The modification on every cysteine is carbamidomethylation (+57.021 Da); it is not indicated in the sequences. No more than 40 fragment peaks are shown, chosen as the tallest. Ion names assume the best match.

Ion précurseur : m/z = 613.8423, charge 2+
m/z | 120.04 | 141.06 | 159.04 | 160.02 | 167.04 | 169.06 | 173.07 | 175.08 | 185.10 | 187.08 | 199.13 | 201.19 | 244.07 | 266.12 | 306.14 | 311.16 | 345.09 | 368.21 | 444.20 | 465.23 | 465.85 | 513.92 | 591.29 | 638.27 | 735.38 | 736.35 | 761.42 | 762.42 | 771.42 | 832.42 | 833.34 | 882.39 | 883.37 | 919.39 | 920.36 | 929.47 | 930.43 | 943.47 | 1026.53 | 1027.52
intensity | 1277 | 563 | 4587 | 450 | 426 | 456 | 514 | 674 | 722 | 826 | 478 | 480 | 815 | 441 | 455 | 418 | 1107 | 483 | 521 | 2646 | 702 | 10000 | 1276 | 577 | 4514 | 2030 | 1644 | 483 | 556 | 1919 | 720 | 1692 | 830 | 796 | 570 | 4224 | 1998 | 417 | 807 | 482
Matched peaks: 185.10 is y1 +R[+10.0083]; 444.20 is y4 +TSA; 591.29 is y5 +F; 761.42 is y7 +GL; 832.42 is y8 +A; 929.47 is y9 +P; 465.23 is y9^2; 1026.53 is y10 +P; 513.92 is y10^2; 201.19 is b2 +LS; 167.04 is y1-H2O; 173.07 is a2; 943.47 is a10; 120.04 is immonium F; 762.42 is y7 iso1; 833.34 is y8 iso1; 930.43 is y9 iso1; 1027.52 is y10 iso1
Best hit: LSPPAGLFTSAR[+10.0083]
Probability: 99%
Other contenders: n/a
PTMs: a heavy SILAC label on R12
Molecular formula: C49[13C]6H89N11[15N]4O16
Intensity explained: 56%
From protein: Signal transducer and activator of transcription 5A (STAT5A, P42229)
Organism: Homo sapiens
Order taken from the database: L1-S2, G6-L7, T9-A11

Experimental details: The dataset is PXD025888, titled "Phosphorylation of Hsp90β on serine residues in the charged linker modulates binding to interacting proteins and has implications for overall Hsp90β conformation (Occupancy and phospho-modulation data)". The sample was taken from Homo sapiens. The experiment used Orbitrap Fusion as its mass spectrometer. Fragment tolerance: 0.5 m/z.